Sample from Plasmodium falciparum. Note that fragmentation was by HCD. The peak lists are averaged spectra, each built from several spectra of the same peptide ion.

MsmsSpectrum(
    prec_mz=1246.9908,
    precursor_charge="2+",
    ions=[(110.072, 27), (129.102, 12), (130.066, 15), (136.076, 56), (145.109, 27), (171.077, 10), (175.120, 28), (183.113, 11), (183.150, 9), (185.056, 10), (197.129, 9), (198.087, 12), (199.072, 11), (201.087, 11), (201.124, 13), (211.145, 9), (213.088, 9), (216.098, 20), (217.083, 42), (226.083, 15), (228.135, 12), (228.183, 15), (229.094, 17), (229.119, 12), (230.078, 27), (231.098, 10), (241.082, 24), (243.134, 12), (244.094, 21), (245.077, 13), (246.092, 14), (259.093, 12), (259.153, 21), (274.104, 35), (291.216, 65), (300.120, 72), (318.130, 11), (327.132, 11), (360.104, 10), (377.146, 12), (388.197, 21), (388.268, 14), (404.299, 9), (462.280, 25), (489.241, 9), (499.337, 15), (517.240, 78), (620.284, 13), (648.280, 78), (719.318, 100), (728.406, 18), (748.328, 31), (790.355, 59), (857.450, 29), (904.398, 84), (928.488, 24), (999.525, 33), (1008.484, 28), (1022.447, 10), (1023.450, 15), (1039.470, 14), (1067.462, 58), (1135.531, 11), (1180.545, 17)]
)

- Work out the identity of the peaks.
  259.153 [b1 +[iTRAQ4plex]-N], 388.197 [b2 +E], 517.240 [b3 +E], 648.280 [b4 +M], 719.318 [b5 +A], 790.355 [b6 +A], 904.398 [b7 +N], 1067.462 [b8 +Y], 1180.545 [b9 +L], 217.083 [y2-H3PO4], 318.130 [y3-H3PO4], 489.241 [a3], 620.284 [a4], 1039.470 [a8], 216.098 [int(EN-CO)], 226.083 [int(EN-H2O)], 230.078 [int(ND)], 231.098 [int(EE-CO)], 241.082 [int(EE-H2O)], 244.094 [int(EN)], 246.092 [int(NM)], 259.093 [int(EE)], 377.146 [int(NDF)], 136.076 [Y immonium], 145.109 [intact tag]

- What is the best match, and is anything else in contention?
  [iTRAQ4plex]-NEEMAANYLFENMNDFTS[Phospho]E
ID confidence: 0.95

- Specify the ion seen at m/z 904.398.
  m/z 904.398 is due to b7, that is, the first 7 residues (NEEMAAN), charge 1+.

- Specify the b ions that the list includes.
  b1, b2, b3, b4, b5, b6, b7, b8 and b9.